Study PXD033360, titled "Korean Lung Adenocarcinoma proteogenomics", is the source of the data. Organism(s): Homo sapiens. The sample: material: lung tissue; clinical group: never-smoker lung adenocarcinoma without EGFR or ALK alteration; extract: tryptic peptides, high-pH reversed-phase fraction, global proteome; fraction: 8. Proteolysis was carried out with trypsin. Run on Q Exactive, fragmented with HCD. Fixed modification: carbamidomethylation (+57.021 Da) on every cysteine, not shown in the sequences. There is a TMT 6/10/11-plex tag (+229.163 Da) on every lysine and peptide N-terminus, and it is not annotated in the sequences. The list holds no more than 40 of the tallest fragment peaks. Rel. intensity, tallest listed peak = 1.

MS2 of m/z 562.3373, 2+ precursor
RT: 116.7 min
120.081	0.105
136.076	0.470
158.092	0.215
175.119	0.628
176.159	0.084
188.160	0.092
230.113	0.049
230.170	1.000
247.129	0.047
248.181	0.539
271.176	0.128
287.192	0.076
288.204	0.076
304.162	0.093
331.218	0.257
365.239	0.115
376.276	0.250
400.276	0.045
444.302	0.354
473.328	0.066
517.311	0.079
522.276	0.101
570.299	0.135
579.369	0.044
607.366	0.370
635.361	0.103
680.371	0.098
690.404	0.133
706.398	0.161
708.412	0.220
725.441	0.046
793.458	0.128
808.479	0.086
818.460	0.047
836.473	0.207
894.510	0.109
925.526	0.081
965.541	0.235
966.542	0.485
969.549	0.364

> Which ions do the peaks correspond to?
136.076,Y immonium
158.092,y(1)-NH3
175.119,y(1)
230.113,internal TQ
230.170,whole tag
271.176,y(2)-NH3
288.204,y(2)
331.218,b(1)
444.302,b(2)
517.311,y(4)
579.369,a(3)
607.366,b(3)
680.371,y(5)
690.404,b(4)-H2O
708.412,b(4)
793.458,y(6)
808.479,a(5)
818.460,b(5)-H2O
836.473,b(5)

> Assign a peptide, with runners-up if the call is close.
* TLYTQIR (confident, 99%)